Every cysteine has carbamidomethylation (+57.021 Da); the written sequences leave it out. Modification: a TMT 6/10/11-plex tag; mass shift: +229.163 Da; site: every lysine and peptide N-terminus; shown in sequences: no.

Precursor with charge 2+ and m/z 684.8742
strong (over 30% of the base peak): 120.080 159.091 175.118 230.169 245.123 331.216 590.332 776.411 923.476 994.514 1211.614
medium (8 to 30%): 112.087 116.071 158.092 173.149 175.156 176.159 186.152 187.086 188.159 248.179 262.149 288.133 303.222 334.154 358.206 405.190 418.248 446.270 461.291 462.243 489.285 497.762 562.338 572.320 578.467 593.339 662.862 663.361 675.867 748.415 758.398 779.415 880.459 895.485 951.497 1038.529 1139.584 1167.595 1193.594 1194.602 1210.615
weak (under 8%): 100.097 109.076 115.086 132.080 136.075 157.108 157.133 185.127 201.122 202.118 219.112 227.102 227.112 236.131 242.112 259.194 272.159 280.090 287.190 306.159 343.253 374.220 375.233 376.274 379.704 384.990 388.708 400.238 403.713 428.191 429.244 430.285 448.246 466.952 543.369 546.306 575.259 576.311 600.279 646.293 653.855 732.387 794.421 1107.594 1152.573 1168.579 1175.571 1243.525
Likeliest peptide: TSATWFALSR (0.99)
Modified residues: only the fixed ones
Formula: C60[13C]4H98N15[15N]O17
Calculated monoisotopic mass: 1367.7400 Da
Explained intensity: 69%
Bond coverage: 9 of 9
Source protein: Sodium/potassium-transporting ATPase subunit alpha-1 (Atp1a1, Q8VDN2)
Organism: Mus musculus
Order not shown by the fragments: none
Fragment matches: 112.087 (R-NH3 immonium), 120.080 (F immonium), 157.108 (y1-H2O), 157.133 (int. AL-CO), 158.092 (y1-NH3), 159.091 (W immonium), 175.118 (y1), 185.127 (int. AL), 201.122 (int. LS), 219.112 (int. FA), 230.169 (tag ion), 245.123 (y2-NH3), 262.149 (y2), 272.159 (int. ALS), 288.133 (int. TW), 303.222 (a1), 306.159 (int. WF-CO), 331.216 (b1), 334.154 (int. WF), 358.206 (y3-NH3), 375.233 (y3), 400.238 (b2-H2O), 405.190 (int. WFA), 418.248 (b2), 429.244 (y4-NH3), 446.270 (y4), 461.291 (a3), 489.285 (b3), 562.338 (a4), 572.320 (b4-H2O), 576.311 (y5-NH3), 590.332 (b4), 593.339 (y5), 675.867 (precursor-H2O 2+), 748.415 (a5), 758.398 (b5-H2O), 776.411 (b5), 779.415 (y6), 880.459 (y7), 895.485 (a6), 923.476 (b6), 951.497 (y8), 994.514 (b7), 1038.529 (y9), 1107.594 (b8)

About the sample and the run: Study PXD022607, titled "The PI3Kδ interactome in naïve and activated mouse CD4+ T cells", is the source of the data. Sample from Mus musculus. Streptavidin pull-down of p110δ-AviTag or control from lysates; in-gel trypsin digestion; TMT10plex labelling; high-pH reversed-phase fractionation; nLC-MS/MS on Q Exactive Plus with HCD. Experimental condition: material: CD4+ T cell blasts; extract: streptavidin affinity purification; mixed: p110δ-AviTag vs control pull-down, unstimulated vs TCR-stimulated. Protein cleavage by trypsin. Instrument = Q Exactive Plus; fragmentation = HCD.